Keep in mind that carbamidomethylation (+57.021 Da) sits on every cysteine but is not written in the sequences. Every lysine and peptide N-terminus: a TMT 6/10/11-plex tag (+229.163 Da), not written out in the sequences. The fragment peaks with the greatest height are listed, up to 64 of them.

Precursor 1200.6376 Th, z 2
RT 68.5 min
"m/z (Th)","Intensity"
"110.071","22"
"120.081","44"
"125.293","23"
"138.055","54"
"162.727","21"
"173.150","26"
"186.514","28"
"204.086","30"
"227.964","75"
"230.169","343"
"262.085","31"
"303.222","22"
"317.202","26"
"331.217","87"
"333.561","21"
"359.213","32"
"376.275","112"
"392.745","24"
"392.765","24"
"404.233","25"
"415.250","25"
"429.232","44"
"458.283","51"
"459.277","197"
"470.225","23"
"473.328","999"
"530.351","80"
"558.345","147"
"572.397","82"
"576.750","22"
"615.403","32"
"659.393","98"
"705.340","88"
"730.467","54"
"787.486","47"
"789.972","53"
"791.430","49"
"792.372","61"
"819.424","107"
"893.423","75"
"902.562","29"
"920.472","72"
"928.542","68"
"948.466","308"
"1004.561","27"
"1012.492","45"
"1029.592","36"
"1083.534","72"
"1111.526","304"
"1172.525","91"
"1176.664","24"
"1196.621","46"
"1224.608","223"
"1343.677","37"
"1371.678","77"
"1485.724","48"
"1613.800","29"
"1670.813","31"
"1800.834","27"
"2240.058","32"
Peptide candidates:
#1 TQVTCEYLFNQGSAVPK (99%)
Monoisotopic mass: 2399.2561 Da
Share of listed intensity explained: 74%
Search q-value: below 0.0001
Precursor neutral mass: 2399.261 Da
Annotated peaks: 376.275 -> y1 | 473.328 -> y2 | 572.397 -> y3 | 730.467 -> y5 | 787.486 -> y6 | 1029.592 -> y8 | 1176.664 -> y9 | 791.430 -> y12++ | 331.217 -> b1 | 459.277 -> b2 | 558.345 -> b3 | 659.393 -> b4 | 819.424 -> b5 | 948.466 -> b6 | 1111.526 -> b7 | 1224.608 -> b8 | 1371.678 -> b9 | 1485.724 -> b10 | 1670.813 -> b12 | 303.222 -> a1 | 530.351 -> a3 | 920.472 -> a6 | 1083.534 -> a7 | 1196.621 -> a8 | 262.085 -> int. TC | 120.081 -> imm(F) | 230.169 -> cleaved tag

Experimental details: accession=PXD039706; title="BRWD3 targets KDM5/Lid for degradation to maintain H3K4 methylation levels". Sample origin: Drosophila melanogaster. Recorded for this sample: material: embryos; time: 18-24 h after egg laying; extract: anti-HA immunoprecipitation; mixed conditions: BRWD3-HA IP and Oregon-R control IP, 3 replicates each. The protease here was trypsin. Data were collected with HCD fragmentation on Orbitrap Fusion.